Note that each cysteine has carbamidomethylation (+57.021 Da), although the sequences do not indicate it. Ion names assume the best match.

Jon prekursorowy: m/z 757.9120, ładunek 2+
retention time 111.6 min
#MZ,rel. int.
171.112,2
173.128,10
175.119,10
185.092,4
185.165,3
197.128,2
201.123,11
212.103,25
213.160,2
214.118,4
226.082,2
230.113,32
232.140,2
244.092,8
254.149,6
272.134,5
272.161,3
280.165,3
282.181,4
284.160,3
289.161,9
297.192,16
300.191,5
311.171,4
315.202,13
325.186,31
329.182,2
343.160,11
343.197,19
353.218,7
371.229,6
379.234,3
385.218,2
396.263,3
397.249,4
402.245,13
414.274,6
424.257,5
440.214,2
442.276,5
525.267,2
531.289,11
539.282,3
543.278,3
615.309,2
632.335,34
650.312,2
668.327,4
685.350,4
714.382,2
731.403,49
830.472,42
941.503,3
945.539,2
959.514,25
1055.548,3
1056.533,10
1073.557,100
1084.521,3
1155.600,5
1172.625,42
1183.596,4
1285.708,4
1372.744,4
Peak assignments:
1073.56 y9
731.40 y6
1172.63 y10
830.47 y7
632.34 y5
230.11 b3
325.19 b4-18
212.10 b3-18
959.51 y8
343.20 b4
402.25 y3
315.20 a4
201.12 int. SL
531.29 y4
343.16 int. VNE
173.13 int. SL-28
175.12 y1
1056.53 y9-17
289.16 y2
244.09 int. NE
371.23 int. ASLV
254.15 int. ASL-18
300.19 int. SLV
272.13 y2-17
1155.60 y10-17
424.26 b5-18
685.35 b7
1285.71 y11
1372.74 y12
668.33 b7-17
282.18 int. SLV-18
214.12 int. VN
272.16 int. ASL
941.50 y8-18
539.28 b6-17
1055.55 y9-18
185.17 int. LV-28
714.38 y6-17
213.16 int. LV
385.22 y3-17
615.31 y5-17
226.08 int. NE-18
What it could be:
1. AASLVNEVVTEINR [high]
Modifications: none; Molecular formula: C64H111N19O23; Monoisotopic mass: 1513.8100 Da; Precursor error: -0.4 ppm; Backbone bonds with an ion: 12 of 13; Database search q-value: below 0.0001; Taxon: Ruegeria pomeroyi

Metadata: Species in the dataset: Alteromonas macleodii and Ruegeria pomeroyi DSS-3. Sample details: strain: DSS-3; material: cells; medium: acetate. Proteins were subjected to digestion with trypsin. Spectra from Orbitrap Fusion.